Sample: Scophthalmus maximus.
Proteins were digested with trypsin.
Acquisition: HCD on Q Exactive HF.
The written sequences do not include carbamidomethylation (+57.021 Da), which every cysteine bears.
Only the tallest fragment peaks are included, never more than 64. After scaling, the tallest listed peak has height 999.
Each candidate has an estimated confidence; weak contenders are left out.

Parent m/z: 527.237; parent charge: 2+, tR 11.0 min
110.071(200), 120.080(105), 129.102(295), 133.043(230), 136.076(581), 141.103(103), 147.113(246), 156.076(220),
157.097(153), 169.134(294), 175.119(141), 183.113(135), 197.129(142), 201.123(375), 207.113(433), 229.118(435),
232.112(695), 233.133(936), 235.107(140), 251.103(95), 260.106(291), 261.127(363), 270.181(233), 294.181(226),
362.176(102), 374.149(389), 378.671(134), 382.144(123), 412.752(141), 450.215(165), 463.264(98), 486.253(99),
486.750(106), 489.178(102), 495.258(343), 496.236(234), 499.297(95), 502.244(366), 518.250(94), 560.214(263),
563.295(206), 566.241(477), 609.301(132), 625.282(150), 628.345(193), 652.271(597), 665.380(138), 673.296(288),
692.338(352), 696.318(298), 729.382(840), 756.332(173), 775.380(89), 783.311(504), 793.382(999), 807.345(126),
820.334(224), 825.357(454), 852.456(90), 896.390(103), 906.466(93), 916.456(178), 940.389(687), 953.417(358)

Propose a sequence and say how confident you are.
LDEAESDFK [90%]

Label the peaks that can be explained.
{"940.39": "y8", "825.36": "y7", "229.12": "b2", "201.12": "a2", "696.32": "y6", "129.10": "y1-18", "147.11": "y1", "496.24": "y4", "294.18": "y2", "625.28": "y5", "807.35": "y7-18", "120.08": "F immonium"}

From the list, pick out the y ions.
y1, y2, y4, y5, y6, y7 and y8.

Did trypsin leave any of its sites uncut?
No missed cleavages.

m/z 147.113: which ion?
m/z 147.113 represents y1, namely the last residue (K), charge 1+.

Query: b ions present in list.
b2.